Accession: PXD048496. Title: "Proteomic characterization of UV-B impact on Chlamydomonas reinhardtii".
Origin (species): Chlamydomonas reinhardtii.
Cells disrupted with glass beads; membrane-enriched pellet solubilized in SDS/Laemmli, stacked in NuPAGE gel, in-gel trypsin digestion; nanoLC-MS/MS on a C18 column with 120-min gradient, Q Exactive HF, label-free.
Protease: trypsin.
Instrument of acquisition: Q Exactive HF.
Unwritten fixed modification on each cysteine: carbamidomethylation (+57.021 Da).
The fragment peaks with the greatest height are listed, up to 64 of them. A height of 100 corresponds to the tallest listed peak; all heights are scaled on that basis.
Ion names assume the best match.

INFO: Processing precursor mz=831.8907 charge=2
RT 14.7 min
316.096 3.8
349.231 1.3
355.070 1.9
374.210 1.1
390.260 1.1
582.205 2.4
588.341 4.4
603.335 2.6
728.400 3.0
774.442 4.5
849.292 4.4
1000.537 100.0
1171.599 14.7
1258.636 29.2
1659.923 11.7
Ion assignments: y3 +QAR = 374.210, y5 +TL = 588.341, y7 +SV = 774.442, y9 +PE = 1000.537, y11 +GN = 1171.599, y12 +S = 1258.636, b3-H2O = 316.096
Peptide matches:
1) EGM(+15.99)ASGNPESVTLQAR | 0.90
PTMs: oxidation on M3 | Chemical formula: C66H111N21O27S | Backbone bonds with an ion: 6 of 15 | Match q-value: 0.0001